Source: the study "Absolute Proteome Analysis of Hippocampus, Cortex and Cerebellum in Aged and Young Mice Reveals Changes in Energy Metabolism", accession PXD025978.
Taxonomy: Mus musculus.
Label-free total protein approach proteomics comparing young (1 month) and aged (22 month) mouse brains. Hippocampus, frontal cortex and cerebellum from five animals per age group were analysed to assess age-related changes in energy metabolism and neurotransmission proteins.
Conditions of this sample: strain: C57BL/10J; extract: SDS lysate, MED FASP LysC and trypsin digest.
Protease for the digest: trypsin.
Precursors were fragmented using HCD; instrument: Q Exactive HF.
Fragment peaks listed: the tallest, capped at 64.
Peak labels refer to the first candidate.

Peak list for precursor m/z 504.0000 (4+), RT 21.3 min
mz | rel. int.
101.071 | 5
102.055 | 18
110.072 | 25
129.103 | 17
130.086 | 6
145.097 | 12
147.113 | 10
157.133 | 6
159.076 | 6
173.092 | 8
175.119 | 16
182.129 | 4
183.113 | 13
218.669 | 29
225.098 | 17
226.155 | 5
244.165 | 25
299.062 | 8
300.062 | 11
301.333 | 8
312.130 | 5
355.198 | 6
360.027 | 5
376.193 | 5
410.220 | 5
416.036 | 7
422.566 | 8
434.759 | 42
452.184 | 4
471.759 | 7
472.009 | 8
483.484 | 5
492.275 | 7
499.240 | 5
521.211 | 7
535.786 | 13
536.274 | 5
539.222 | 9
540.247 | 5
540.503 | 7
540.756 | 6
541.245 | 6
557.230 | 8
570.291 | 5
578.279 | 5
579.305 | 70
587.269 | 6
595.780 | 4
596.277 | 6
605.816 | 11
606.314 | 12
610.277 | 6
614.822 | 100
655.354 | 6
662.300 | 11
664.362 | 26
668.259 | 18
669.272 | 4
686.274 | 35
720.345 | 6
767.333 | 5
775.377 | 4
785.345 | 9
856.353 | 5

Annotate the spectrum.
175.119 (y1), 434.759 (y7++), 492.275 (y8++), 535.786 (y9++), 579.305 (y10++), 614.822 (y11++), 410.220 (y11+++), 664.362 (y12++), 225.098 (b2), 312.130 (b3), 557.230 (b6), 686.274 (b7), 785.345 (b8), 570.291 (y10-H2O++), 605.816 (y11-H2O++), 606.314 (y11-NH3++), 655.354 (y12-H2O++), 452.184 (b5-H2O), 539.222 (b6-H2O), 668.259 (b7-H2O), 767.333 (b8-H2O), 159.076 (internal SA), 102.055 (immonium E), 110.072 (immonium H)

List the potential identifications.
SHSASSEVASSDSRHITVR
Probability: 0.99

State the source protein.
MFLJ00226 protein (mFLJ00226, Q6KAP6), residues 520 to 538; number of other genes with the same peptide: 1.

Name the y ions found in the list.
y1, y7, y8, y9, y10, y11 and y12.